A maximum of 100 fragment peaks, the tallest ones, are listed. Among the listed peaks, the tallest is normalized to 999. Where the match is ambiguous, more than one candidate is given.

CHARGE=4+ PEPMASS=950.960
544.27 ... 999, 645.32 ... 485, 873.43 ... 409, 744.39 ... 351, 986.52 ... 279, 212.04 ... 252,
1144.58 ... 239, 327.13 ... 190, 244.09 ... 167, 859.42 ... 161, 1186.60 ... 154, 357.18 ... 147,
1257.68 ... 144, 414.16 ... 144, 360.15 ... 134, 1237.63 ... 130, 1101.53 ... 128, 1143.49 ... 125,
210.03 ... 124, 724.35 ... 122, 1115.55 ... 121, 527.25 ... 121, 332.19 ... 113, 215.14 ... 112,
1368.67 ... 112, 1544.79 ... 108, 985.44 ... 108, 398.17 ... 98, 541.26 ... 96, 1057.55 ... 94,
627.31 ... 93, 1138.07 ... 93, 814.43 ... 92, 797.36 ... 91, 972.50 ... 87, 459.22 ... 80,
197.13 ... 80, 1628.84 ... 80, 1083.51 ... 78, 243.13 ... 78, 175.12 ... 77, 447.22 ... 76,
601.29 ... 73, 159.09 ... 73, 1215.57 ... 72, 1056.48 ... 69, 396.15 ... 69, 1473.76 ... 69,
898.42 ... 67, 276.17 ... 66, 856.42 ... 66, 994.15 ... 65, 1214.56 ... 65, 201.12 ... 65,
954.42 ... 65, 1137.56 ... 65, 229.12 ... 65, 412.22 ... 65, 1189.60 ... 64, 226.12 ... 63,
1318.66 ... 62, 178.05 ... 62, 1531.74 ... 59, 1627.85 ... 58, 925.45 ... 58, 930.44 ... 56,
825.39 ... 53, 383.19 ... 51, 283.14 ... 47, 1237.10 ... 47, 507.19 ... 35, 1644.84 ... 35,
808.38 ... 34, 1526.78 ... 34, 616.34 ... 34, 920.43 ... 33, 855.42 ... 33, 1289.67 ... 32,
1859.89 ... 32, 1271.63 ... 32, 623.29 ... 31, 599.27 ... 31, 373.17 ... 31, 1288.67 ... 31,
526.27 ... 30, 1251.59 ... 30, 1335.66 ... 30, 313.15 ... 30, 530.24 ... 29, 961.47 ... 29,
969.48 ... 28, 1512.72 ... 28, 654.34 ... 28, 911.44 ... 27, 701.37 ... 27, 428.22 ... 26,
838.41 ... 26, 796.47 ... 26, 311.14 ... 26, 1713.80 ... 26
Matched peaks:
- 332.19: y3 +NAK
- 447.22: y4 +D
- 544.27: y5 +P
- 645.32: y6 +T
- 744.39: y7 +V
- 859.42: y8 +D
- 972.50: y9 +I
- 1101.53: y10 +E
- 808.38: y16++
- 311.14: b2 +YF
- 724.35: b6
- 1083.51: b9 +PFD
- 1368.67: b12 +VSV
- 1531.74: b13 +Y
- 1644.84: b14 +I
- 873.43: b15++ +T
- 1859.89: b16 +N
- 930.44: b16++
- 201.12: y2-NH3
- 526.27: y5-H2O
- 527.25: y5-NH3
- 627.31: y6-H2O
- 856.42: y17-H2O++
- 1251.59: b11-H2O
- 283.14: a2
- 313.15: int TNP
- 327.13: int NPD
- 360.15: int PFD
- 373.17: int SGVE
- 398.17: int PDNA
- 414.16: int PDNS
- 459.22: int PFDV
- 530.24: int PGMPF
Best match: YFKPGMPFDVSVYITNPDNSP[Oxidation]ASGVEIDVTPDNAK (prob. 60%) or YFKPGMPFDVSVYITNP[Oxidation]DNSPASGVEIDVTPDNAK (prob. 35%)
The peaks do not settle the modification site.
Species: Salmo salar

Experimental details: Species: Salmo salar. Sample conditions: material: blood plasma. Enzymatic digestion was performed using trypsin. Measured on Q Exactive.